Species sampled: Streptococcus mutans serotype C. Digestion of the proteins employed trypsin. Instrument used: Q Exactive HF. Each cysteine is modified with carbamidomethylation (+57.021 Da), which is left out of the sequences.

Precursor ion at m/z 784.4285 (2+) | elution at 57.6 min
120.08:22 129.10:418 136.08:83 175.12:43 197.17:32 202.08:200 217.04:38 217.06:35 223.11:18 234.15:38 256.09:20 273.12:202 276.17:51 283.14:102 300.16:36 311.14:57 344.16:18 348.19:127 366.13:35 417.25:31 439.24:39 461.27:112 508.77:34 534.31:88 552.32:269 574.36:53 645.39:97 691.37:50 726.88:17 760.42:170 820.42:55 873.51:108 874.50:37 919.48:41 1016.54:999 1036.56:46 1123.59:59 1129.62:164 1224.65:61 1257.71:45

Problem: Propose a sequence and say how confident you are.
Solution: YFKLPVESTQSLR (prob. 99%)

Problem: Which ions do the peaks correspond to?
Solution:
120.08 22 F immonium
129.10 418 unassigned
136.08 83 Y immonium
175.12 43 y1
197.17 32 unassigned
202.08 200 unassigned
217.04 38 unassigned
217.06 35 unassigned
223.11 18 unassigned
234.15 38 unassigned
256.09 20 unassigned
273.12 202 unassigned
276.17 51 internal FK
283.14 102 a2
300.16 36 unassigned
311.14 57 b2
344.16 18 unassigned
348.19 127 unassigned
366.13 35 unassigned
417.25 31 unassigned
439.24 39 b3
461.27 112 unassigned
508.77 34 y9++
534.31 88 b4-H2O
552.32 269 b4
574.36 53 unassigned
645.39 97 unassigned
691.37 50 y6
726.88 17 unassigned
760.42 170 unassigned
820.42 55 y7
873.51 108 unassigned
874.50 37 unassigned
919.48 41 y8
1016.54 999 y9
1036.56 46 unassigned
1123.59 59 unassigned
1129.62 164 y10
1224.65 61 unassigned
1257.71 45 y11

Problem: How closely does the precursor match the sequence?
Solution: The calculated m/z is 784.4276, so the error is +1.2 ppm.

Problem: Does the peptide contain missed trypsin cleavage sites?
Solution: 1 missed, following K3.